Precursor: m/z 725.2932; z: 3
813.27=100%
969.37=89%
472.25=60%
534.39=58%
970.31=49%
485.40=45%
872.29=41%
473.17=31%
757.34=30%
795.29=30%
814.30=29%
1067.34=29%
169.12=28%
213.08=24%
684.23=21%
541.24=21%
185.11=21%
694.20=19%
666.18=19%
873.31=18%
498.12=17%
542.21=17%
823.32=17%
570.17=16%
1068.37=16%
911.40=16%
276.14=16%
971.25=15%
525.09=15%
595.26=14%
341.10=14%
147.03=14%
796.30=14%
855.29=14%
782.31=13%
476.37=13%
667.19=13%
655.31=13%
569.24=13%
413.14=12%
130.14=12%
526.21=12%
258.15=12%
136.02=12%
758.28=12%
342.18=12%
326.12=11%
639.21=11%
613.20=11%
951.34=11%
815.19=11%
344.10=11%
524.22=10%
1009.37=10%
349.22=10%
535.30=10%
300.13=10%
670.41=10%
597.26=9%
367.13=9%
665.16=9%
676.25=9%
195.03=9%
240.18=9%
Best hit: ASLS[Phospho]PMDEPVPDSES[Phospho]PVEK (0.85); AS[Phospho]LSPMDEPVPDSES[Phospho]PVEK (0.15)
Modifications: phosphorylation on S4 and phosphorylation on S15
Molecular formula: C85H138N20O40P2S
Calculated mass: 2172.8575 Da
Precursor error: +0.1 ppm
Matched intensity: 54%
Cleavages seen: 8 of 18
Precursor neutral mass: 2172.858 Da
Residues whose order the peaks leave open: A1-D7, P9-V10, P11-D12, S13-E14, P16-V17
Fragment ions (best match):
m/z 147.03: y1
m/z 258.15: y2-H2O
m/z 276.14: y2
m/z 341.10: b4-H3PO4
m/z 472.25: y4
m/z 485.40: y9-H3PO4++
m/z 534.39: y9++
m/z 541.24: y5-H3PO4
m/z 569.24: b6-H3PO4
m/z 639.21: y5
m/z 670.41: y6-H3PO4
m/z 684.23: b7-H3PO4
m/z 757.34: y7-H3PO4
m/z 758.28: y7-H3PO4 iso1
m/z 782.31: b7
m/z 813.27: b8-H3PO4
m/z 814.30: b8-H3PO4 iso1
m/z 855.29: y7
m/z 872.29: y8-H3PO4
m/z 873.31: y8-H3PO4 iso1
m/z 911.40: b8
m/z 969.37: y9-H3PO4
m/z 1009.37: b10-H3PO4
m/z 1067.34: y9
m/z 1068.37: y9 iso1

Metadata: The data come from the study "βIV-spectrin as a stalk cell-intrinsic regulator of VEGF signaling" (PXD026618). Sample: Mus musculus. Cell lysates in-gel digested with trypsin or in-solution digested with sequential TiO2/Fe-NTA phosphopeptide enrichment (n=3 per group); nanoLC-ESI-MS/MS positive mode on Orbitrap Fusion Lumos; Mascot/Scaffold search, Progenesis label-free quantification. Sample conditions: material: endothelial cells; extract: phosphopeptide enrichment, TiO2. Data acquired on Orbitrap Fusion Lumos. Low-resolution MS/MS; allow 0.5 m/z on fragment masses.